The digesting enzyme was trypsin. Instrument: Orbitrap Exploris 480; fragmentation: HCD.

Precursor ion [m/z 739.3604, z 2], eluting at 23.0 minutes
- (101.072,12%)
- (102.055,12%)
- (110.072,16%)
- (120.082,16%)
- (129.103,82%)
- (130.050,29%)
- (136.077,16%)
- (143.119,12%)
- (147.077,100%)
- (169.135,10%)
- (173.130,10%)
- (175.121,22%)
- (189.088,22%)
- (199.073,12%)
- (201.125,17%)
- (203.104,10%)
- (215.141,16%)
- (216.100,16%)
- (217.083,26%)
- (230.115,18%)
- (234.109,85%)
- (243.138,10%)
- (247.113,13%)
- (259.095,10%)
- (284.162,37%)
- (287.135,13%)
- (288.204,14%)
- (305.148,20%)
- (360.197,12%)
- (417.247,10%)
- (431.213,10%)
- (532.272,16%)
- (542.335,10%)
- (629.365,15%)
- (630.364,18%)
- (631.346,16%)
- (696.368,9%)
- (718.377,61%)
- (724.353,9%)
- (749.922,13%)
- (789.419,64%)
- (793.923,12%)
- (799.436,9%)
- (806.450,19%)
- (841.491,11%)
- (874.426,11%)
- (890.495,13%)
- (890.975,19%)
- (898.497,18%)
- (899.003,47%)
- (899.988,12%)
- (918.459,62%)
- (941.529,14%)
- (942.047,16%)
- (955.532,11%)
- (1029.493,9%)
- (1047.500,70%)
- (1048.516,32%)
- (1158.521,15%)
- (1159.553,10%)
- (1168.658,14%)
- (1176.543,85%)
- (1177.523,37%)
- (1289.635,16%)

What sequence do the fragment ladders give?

Neutral precursor mass: 1476.706 Da, from m/z 739.3604 at charge 2+.

y series | from C-terminus | start H2O + H+ (19.018):
y1 175.121: +156.103 = R
y2 288.204: +113.083 = L/I
y3 417.247: +129.043 = E
y4 532.272: +115.025 = D
y5 631.346: +99.074 = V
y6 718.377: +87.031 = S
y7 789.419: +71.042 = A
y8 918.459: +129.040 = E
y9 1047.500: +129.041 = E
y10 1176.543: +129.043 = E
y11 1289.635: +113.092 = L/I
MH+ minus the last y ion: 188.08 = tentatively G + M, or S + T, order unknown

b ladder as read from the N-terminus, with a proton (1.007) as the base:
b2 189.088: +188.081 = tentatively G + M, or S + T, order unknown
b4 431.213: +242.125 = tentatively E + L/I, or K + N, order unknown

Reading, N- to C-terminus: [gap 188.081]LEEEASVDELR (unresolved stretches are given as masses). Leu and Ile weigh the same, so both are written L.

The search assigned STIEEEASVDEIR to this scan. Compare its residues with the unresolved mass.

188.081: ST, 188.080 by calculation
Its calculated mass is 1476.694 Da, and the precursor gives 1476.706.

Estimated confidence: very strong
Marked peaks: {"175.121": "y1", "288.204": "y2", "417.247": "y3", "532.272": "y4", "631.346": "y5", "718.377": "y6", "789.419": "y7", "918.459": "y8", "1047.500": "y9", "1176.543": "y10", "1289.635": "y11", "189.088": "b2", "431.213": "b4", "1029.493": "y9-H2O", "1158.521": "y10-H2O", "284.162": "b3-H2O", "102.055": "E immonium"}